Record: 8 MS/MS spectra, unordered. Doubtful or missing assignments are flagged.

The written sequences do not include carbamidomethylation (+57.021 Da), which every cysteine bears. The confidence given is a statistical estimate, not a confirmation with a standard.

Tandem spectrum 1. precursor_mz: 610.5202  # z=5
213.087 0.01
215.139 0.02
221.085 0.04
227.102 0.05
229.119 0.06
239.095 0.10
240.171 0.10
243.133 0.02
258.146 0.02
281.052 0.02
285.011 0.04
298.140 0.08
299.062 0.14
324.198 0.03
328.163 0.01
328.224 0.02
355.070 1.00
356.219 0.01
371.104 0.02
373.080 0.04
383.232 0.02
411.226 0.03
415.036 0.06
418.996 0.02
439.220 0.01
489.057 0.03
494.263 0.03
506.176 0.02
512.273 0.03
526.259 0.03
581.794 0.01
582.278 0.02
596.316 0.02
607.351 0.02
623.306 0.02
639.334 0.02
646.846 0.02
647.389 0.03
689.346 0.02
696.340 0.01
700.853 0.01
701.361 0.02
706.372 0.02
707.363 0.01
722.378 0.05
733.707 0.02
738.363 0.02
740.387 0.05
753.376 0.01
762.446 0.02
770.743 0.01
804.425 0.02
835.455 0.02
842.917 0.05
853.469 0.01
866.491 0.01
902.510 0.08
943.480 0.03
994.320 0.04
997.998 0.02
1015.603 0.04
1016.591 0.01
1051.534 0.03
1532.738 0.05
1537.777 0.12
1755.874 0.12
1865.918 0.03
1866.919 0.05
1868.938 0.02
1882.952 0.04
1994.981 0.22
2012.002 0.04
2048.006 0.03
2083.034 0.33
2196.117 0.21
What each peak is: [(596.32, "y5"), (700.85, "y12++"), (1537.78, "y13"), (842.92, "y14++"), (1755.87, "y15"), (2012.00, "y17"), (2083.03, "y18"), (2196.12, "y19"), (229.12, "b2"), (526.26, "b5"), (639.33, "b6"), (740.39, "b7"), (853.47, "b8"), (258.15, "y2-NH3"), (1865.92, "y16-H2O"), (1866.92, "y16-NH3"), (1994.98, "y17-NH3"), (998.00, "y17-NH3++"), (722.38, "b7-H2O"), (835.46, "b8-H2O"), (298.14, "internal PEA"), (328.16, "internal AQQ"), (328.22, "internal LTL"), (411.23, "internal PEAL"), (512.27, "internal PEALT")]
Call: VEPEALTLLAQQAFHDAAFMLRPSHQK 0.90

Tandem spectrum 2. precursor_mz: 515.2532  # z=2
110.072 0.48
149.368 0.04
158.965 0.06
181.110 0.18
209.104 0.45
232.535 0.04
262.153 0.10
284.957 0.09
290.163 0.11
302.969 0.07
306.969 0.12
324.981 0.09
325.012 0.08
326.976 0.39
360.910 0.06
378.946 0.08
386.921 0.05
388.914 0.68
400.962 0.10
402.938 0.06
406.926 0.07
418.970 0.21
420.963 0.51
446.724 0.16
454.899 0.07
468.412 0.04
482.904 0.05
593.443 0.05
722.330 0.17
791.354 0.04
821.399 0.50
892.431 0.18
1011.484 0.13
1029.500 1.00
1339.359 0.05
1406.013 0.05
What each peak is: [(262.15, "y2"), (722.33, "y6"), (821.40, "y7"), (892.43, "y8"), (446.72, "y8++"), (209.10, "b2"), (290.16, "b3-H2O"), (181.11, "a2"), (1029.50, "parent"), (110.07, "immonium H")]
Call: HAVGHHESR 0.99

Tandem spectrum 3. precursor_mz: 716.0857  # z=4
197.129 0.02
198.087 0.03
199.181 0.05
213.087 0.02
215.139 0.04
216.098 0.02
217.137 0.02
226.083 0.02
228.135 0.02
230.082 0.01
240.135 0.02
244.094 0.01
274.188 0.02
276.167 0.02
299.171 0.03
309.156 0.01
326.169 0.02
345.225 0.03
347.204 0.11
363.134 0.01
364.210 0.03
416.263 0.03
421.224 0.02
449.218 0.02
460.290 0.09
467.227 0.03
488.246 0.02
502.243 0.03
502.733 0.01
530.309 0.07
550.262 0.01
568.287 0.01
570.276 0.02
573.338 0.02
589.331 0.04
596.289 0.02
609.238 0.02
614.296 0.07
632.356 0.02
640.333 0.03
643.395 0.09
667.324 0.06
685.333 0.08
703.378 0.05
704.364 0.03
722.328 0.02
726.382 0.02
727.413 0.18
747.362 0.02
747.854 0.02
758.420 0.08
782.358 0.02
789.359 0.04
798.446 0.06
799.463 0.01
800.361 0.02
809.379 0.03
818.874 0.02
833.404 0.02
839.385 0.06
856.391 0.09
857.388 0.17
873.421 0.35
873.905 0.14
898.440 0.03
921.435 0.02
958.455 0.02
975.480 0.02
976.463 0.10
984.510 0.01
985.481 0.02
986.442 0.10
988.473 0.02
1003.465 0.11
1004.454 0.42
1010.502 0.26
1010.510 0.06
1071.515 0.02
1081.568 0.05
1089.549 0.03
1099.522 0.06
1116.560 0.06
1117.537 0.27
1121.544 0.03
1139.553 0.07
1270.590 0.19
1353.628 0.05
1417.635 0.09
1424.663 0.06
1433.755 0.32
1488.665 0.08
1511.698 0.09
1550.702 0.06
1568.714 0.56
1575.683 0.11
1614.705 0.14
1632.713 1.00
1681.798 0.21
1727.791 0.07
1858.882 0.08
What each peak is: [(274.19, "y2"), (345.23, "y3"), (416.26, "y4"), (530.31, "y5"), (643.40, "y6"), (758.42, "y7"), (1010.50, "y9"), (1139.55, "y10"), (570.28, "y10++"), (1270.59, "y11"), (1417.64, "y12"), (1488.67, "y13"), (1575.68, "y14"), (1632.71, "y15"), (1858.88, "y17"), (467.23, "b4"), (614.30, "b5"), (685.33, "b6"), (856.39, "b8"), (1003.47, "b9"), (502.24, "b9++"), (1116.56, "b10"), (1121.54, "y10-H2O"), (1353.63, "y12-CH4SO"), (1424.66, "y13-CH4SO"), (1511.70, "y14-CH4SO"), (1568.71, "y15-CH4SO"), (1614.71, "y15-H2O"), (1681.80, "y16-CH4SO"), (1727.79, "y16-H2O"), (921.44, "y17-NH3++"), (449.22, "b4-H2O"), (596.29, "b5-H2O"), (667.32, "b6-H2O"), (782.36, "b7-NH3"), (986.44, "b9-NH3"), (1099.52, "b10-NH3"), (550.26, "b10-NH3++"), (215.14, "a2"), (198.09, "internal GSA-H2O"), (216.10, "internal GSA"), (228.14, "internal LN"), (299.17, "internal LNA"), (363.13, "internal GSAM[Oxidation]")]
Call: ELSHFANGFLIGSAM[Oxidation]MEHDDLNAAVR 0.90; alternatively ELSHFANGFLIGSAMM[Oxidation]EHDDLNAAVR 0.05
The peaks do not settle the modification site.

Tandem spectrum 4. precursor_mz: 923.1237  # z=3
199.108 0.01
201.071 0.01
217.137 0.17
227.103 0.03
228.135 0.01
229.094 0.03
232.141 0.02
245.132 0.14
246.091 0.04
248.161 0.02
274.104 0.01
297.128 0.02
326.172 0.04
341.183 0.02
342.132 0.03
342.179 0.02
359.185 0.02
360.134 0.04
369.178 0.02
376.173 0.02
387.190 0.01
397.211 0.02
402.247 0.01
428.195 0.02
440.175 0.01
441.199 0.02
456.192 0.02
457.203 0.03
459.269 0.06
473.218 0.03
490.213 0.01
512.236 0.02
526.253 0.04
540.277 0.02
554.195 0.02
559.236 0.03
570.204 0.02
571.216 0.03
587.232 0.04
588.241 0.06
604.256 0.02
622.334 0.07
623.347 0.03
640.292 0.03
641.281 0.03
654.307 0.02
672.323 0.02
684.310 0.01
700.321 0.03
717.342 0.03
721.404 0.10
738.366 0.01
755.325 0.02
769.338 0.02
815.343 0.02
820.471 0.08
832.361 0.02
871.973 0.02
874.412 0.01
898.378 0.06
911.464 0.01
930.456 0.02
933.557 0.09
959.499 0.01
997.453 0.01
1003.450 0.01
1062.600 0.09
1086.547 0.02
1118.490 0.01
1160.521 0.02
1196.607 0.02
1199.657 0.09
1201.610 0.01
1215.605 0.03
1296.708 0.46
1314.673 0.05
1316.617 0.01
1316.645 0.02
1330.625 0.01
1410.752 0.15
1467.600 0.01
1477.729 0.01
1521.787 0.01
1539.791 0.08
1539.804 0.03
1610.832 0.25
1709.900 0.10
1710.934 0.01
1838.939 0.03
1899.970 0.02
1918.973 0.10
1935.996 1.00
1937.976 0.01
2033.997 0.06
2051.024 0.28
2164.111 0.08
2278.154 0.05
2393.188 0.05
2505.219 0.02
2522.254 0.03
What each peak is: [(232.14, "y2"), (402.25, "y4"), (459.27, "y5"), (622.33, "y6"), (721.40, "y7"), (820.47, "y8"), (933.56, "y9"), (1062.60, "y10"), (1199.66, "y11"), (1296.71, "y12"), (1410.75, "y13"), (1539.79, "y14"), (1610.83, "y15"), (1709.90, "y16"), (1838.94, "y17"), (1936.00, "y18"), (2051.02, "y19"), (2164.11, "y20"), (2278.15, "y21"), (1196.61, "y22++"), (245.13, "b2"), (376.17, "b3"), (490.21, "b4"), (604.26, "b5"), (717.34, "b6"), (1521.79, "y14-H2O"), (911.46, "y17-NH3++"), (1918.97, "y18-NH3"), (959.50, "y18-H2O++"), (2034.00, "y19-NH3"), (2505.22, "y23-H2O"), (587.23, "b5-NH3"), (700.32, "b6-NH3"), (815.34, "b7-NH3"), (217.14, "a2"), (199.11, "internal PE-CO"), (227.10, "internal PE"), (228.14, "internal NL"), (229.09, "internal NN"), (246.09, "internal MN"), (326.17, "internal LDP"), (342.13, "internal DPE"), (342.18, "internal NNL"), (360.13, "internal MNN"), (397.21, "internal PEVA"), (441.20, "internal DPEV"), (457.20, "internal NNLD"), (473.22, "internal LMNN"), (526.25, "internal PEVAE"), (640.29, "internal PEVAEN")]
Call: MLMNNLDPEVAENPHELVVYGGIGR 0.99

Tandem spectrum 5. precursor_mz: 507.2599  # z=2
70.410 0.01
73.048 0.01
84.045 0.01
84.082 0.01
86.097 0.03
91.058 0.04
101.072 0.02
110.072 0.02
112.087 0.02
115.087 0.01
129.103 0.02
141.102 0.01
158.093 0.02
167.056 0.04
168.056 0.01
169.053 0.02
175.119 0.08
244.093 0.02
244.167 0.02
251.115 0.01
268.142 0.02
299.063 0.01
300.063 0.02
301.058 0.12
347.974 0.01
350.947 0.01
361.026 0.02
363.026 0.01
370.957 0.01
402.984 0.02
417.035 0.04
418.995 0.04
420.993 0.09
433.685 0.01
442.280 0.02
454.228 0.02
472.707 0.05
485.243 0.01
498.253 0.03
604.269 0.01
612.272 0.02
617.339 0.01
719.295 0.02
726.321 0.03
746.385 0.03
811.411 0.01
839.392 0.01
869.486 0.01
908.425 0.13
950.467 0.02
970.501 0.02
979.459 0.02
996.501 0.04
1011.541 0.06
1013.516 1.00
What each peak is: [(175.12, "y1"), (617.34, "y5"), (746.39, "y6"), (268.14, "b2"), (612.27, "b5"), (726.32, "b6"), (839.39, "b7"), (158.09, "y1-NH3"), (251.12, "b2-NH3"), (84.05, "a1"), (811.41, "a7"), (498.25, "parent-H2O++"), (1013.52, "parent"), (86.10, "immonium L/I"), (101.07, "immonium Q"), (112.09, "immonium R-NH3")]
Call: [Gln->pyro-Glu]-QRETNNLR 0.90

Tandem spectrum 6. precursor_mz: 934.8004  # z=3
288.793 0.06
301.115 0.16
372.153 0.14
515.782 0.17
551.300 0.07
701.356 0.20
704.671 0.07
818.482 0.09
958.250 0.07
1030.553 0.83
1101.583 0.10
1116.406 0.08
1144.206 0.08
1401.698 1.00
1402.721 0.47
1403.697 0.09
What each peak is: [(1401.70, "b12"), (701.36, "b12++")]
Call: EETGLQPERTLFIDDSEPILDSAAR 0.60; alternatively something else 0.40

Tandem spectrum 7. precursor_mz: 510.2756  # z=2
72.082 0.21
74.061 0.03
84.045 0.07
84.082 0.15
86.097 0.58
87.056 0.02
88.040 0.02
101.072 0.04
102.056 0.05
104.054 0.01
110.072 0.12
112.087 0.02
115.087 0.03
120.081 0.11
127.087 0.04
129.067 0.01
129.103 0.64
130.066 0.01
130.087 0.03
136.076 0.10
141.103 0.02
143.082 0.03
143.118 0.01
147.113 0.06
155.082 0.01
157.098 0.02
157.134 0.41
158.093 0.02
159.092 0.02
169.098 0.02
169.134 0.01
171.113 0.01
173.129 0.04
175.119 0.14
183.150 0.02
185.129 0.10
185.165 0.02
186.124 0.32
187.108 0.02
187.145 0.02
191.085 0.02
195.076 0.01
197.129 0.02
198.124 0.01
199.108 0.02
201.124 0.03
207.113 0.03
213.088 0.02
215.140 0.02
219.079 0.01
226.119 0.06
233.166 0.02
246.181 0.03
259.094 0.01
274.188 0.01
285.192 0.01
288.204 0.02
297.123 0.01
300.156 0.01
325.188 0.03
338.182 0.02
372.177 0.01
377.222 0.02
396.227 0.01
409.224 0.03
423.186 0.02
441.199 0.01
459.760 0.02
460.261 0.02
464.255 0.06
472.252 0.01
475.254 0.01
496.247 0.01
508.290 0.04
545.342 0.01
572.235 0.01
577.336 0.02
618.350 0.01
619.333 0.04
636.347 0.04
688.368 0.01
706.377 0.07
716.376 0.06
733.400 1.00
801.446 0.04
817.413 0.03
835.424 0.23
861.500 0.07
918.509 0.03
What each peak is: [(147.11, "y1"), (246.18, "y2"), (377.22, "y3"), (464.26, "y4"), (577.34, "y5"), (706.38, "y6"), (835.42, "y7"), (185.13, "b2"), (129.10, "y1-H2O"), (130.09, "y1-NH3"), (688.37, "y6-H2O"), (817.41, "y7-H2O"), (157.13, "a2"), (372.18, "internal IEE"), (72.08, "immonium V"), (84.05, "immonium E-H2O"), (84.08, "immonium K-NH3"), (86.10, "immonium L/I"), (102.06, "immonium E"), (104.05, "immonium M")]
Call: AIEELSMVK 0.99

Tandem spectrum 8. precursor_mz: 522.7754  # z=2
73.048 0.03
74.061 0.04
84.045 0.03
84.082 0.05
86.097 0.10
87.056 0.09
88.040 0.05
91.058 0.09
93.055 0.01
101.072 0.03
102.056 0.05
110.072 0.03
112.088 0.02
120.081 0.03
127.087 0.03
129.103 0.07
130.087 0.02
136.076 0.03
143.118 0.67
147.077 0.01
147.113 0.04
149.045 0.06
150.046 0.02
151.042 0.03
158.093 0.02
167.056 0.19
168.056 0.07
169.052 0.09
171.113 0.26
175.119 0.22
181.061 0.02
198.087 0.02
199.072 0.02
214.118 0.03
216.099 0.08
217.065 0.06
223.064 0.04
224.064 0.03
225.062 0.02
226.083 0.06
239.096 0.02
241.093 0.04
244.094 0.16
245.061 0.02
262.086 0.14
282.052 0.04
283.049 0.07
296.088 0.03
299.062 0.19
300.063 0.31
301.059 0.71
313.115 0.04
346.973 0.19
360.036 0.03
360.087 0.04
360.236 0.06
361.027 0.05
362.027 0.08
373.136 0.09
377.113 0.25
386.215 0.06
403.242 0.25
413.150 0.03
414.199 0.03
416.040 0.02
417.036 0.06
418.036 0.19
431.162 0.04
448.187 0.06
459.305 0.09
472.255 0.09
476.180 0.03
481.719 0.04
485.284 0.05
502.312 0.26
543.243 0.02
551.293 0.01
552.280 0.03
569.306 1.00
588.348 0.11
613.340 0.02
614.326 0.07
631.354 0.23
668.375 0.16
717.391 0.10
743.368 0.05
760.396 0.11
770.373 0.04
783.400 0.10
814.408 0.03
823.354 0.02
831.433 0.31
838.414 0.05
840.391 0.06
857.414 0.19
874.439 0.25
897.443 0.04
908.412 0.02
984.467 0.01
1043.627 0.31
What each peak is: [(147.11, "y1"), (502.31, "y4"), (631.35, "y5"), (760.40, "y6"), (874.44, "y7"), (171.11, "b2"), (414.20, "b4"), (543.24, "b5"), (129.10, "y1-H2O"), (130.09, "y1-NH3"), (485.28, "y4-NH3"), (613.34, "y5-H2O"), (614.33, "y5-NH3"), (743.37, "y6-NH3"), (857.41, "y7-NH3"), (143.12, "a2"), (373.14, "internal NEE"), (84.05, "immonium E-H2O"), (84.08, "immonium K-NH3"), (87.06, "immonium N"), (101.07, "immonium Q"), (102.06, "immonium E"), (112.09, "immonium R-NH3")]
Call: AVNEEQARK 0.99

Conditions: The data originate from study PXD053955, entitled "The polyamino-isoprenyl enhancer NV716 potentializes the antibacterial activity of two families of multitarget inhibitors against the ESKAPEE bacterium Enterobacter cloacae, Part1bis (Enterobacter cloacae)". The sample was prepared from Enterobacter cloacae. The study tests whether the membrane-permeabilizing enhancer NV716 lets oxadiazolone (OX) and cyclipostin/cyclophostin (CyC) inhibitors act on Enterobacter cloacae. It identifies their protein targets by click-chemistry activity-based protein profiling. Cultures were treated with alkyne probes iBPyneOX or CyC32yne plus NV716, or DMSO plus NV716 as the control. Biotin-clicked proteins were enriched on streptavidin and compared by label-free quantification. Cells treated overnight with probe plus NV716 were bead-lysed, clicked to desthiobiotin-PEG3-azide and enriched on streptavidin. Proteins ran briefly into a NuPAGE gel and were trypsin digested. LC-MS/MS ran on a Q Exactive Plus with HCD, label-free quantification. Enzymatic digestion was performed using trypsin. Run on Q Exactive Plus. Multiply charged fragments may be listed at their singly charged m/z, since the data were charge-deconvoluted.